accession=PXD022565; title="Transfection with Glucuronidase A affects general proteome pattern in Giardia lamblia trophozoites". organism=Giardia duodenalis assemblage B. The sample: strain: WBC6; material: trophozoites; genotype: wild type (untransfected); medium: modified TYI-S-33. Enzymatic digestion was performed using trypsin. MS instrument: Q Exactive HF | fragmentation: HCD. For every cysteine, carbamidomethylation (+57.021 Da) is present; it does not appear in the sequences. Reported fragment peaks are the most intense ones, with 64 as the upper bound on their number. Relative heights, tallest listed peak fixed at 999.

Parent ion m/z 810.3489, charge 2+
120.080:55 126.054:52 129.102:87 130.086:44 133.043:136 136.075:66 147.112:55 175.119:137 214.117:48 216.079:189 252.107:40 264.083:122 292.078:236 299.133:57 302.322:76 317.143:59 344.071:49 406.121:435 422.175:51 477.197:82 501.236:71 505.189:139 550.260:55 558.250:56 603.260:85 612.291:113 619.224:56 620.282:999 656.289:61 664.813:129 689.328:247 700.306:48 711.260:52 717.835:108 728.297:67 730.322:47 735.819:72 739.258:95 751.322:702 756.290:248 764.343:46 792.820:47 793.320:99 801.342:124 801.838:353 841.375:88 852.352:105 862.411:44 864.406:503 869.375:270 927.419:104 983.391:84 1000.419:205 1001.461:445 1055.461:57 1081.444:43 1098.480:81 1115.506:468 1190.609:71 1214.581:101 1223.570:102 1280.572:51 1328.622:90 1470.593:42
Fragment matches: a(1) = 133.043, y(1) = 175.119, internal-NV = 214.117, internal-NH = 252.107, a(2) = 264.083, b(2) = 292.078, b(3) = 406.121, a(4) = 477.197, y(8)++ = 501.236, b(4) = 505.189, y(5)-NH3 = 603.260, y(5) = 620.282, y(11)++ = 664.813, a(6) = 728.297, b(6)-NH3 = 739.258, y(6) = 751.322, b(6) = 756.290, prec-H2O++ = 801.342, prec-NH3++ = 801.838, a(7) = 841.375, b(7)-NH3 = 852.352, y(7) = 864.406, b(7) = 869.375, b(8)-NH3 = 983.391, b(8) = 1000.419, y(8) = 1001.461, y(9)-NH3 = 1098.480, y(9) = 1115.506, y(10) = 1214.581, y(11) = 1328.622
Proposed peptide: CMNVNHLMPTSCR (very high, 99%)
Modified residues: only the fixed ones; Bonds covered: 8 of 12; Source protein: LSU ribosomal protein L27E (QR46_2595, A0A132NTN5); Protein positions: 72-84; Observed mass: 1618.683 Da